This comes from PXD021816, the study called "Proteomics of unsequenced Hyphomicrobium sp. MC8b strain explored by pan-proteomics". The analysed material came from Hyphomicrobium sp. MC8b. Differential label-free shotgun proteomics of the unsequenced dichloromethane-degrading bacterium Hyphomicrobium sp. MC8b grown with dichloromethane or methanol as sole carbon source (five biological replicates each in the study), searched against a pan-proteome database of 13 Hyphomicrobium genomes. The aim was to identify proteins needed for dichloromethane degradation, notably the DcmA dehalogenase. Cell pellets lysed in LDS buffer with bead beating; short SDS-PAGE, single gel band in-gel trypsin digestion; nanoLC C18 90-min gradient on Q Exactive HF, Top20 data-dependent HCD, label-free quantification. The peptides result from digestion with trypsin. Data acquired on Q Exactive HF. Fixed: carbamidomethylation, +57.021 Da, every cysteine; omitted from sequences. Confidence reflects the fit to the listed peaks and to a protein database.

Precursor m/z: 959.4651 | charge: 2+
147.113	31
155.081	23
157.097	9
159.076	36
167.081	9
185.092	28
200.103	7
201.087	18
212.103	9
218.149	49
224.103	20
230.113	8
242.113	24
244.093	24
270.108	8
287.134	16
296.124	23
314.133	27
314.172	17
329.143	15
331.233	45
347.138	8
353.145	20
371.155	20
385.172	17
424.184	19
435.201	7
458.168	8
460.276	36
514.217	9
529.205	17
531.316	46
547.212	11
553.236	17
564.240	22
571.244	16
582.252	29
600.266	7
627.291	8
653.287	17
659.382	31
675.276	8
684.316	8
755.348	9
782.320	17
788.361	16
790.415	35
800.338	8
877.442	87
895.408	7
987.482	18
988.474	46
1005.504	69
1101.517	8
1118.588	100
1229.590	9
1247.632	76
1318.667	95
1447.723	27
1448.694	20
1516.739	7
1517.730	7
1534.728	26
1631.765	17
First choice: unknown
Measured neutral mass: 1916.916 Da